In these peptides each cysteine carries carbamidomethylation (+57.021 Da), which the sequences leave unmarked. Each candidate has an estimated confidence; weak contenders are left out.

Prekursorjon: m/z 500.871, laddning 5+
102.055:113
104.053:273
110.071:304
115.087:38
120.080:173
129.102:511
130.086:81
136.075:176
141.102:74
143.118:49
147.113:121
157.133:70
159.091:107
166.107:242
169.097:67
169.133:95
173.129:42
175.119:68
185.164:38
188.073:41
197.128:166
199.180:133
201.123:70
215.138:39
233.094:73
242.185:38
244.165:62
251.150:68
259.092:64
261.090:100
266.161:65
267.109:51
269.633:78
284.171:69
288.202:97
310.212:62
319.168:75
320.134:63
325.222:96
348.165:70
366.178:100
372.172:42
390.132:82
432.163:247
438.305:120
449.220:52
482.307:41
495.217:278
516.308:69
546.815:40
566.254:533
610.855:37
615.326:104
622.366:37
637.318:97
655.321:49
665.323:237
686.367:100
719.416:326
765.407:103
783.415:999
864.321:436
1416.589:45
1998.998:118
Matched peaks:
783.415: y7
566.254: b5
129.102: y1-18
719.416: y7-64
110.071: imm H
495.217: b4
104.053: imm M
665.323: b6
197.128: internal-PV
147.113: y1
438.305: internal-IKPV
102.055: imm E
615.326: y5
261.090: internal-ME
686.367: y6
366.178: b3
325.222: internal-KPV
169.133: internal-PV-28
390.132: internal-MEE
130.086: y1-17
141.102: internal-PA-28
233.094: internal-ME-28
201.123: a2
348.165: b3-18
284.171: y2
251.150: internal-LH
169.097: internal-PA
266.161: y2-18
259.092: internal-EE
310.212: internal-PVI
267.109: internal-HE
546.815: y10^2
242.185: internal-IK
622.366: y6-64
610.855: y11^2
Sequences that fit:
1. DLHEAVMEEIIKPVIPAAM(ox)LHK - 0.99
Monoisotopic mass: 2499.3229 Da
Bonds covered: 11 of 21
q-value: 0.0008
Precursor neutral mass: 2499.319 Da
Residues the ladder does not order: D1-H3, M7-I11, P13-I15, A18-L20

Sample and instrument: Cleaved with trypsin. Acquisition instrument: Q Exactive. Fragment m/z values are singly charged equivalents where a charge could be assigned, and as recorded otherwise.